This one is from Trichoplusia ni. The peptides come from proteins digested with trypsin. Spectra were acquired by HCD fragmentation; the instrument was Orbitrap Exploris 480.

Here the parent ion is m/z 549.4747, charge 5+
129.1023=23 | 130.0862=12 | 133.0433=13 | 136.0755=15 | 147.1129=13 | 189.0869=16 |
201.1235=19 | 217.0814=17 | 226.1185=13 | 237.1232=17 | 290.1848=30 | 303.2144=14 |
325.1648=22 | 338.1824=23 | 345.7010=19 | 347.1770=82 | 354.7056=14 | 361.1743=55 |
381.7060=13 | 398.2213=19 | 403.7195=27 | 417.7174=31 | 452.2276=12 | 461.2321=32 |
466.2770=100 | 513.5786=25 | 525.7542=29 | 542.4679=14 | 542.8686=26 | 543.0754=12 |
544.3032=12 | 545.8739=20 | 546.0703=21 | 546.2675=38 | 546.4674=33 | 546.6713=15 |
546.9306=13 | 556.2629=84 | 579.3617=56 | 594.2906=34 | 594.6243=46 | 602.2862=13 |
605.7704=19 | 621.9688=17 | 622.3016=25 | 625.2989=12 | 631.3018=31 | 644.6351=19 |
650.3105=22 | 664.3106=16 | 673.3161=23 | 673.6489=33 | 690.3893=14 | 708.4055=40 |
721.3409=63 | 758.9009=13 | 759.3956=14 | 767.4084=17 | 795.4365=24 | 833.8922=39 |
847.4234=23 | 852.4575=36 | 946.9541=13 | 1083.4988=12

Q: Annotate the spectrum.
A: y1-18 at 129.10, y1-17 at 130.09, imm(C(cam)) at 133.04, imm(Y) at 136.08, y1 at 147.11, internal-SE-28 at 189.09, internal-LS at 201.12, internal-SE at 217.08, internal-QP at 226.12, a2 at 237.12, y4(2+) at 290.18, y2 at 303.21, internal-HLS at 338.18, y5-18(2+) at 345.70, y5(2+) at 354.71, b5(2+) at 361.17, y6(2+) at 398.22, b6(2+) at 417.72, b7-18(2+) at 452.23, b7(2+) at 461.23, y3 at 466.28, b12(3+) at 513.58, b8(2+) at 525.75, precursor-18(5+) at 545.87, precursor-17(5+) at 546.07, precursor-17(5+) isotope at 546.27, precursor-17(5+) 2nd isotope at 546.47, precursor-17(5+) 3rd isotope at 546.67, b13(3+) at 556.26, y4 at 579.36, b9(2+) at 605.77, b15(3+) at 631.30, b16(3+) at 650.31, y5-18 at 690.39, y5 at 708.41, b5 at 721.34, y13-17(2+) at 758.90, y13-17(2+) isotope at 759.40, y13(2+) at 767.41, y6 at 795.44, b13(2+) at 833.89, y14(2+) at 847.42, y7 at 852.46, y16-17(2+) at 946.95

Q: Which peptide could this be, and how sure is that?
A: TYRYHLSEC[+57.0215]TARQPQGSEIYRK (confidence 0.99)

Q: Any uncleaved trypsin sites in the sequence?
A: 3 in total, after R3, R12 and R21.

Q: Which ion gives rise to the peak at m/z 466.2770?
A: Assignment for m/z 466.2770: y3, i.e. the last 3 residues (YRK), charge 1+.

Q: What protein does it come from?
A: Histone acetyltransferase (LOC113494773, A0A7E5VLG3), residues 205 to 226.

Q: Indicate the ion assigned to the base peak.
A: m/z 466.2770 is y3: the last 3 residues (YRK), charge 1+.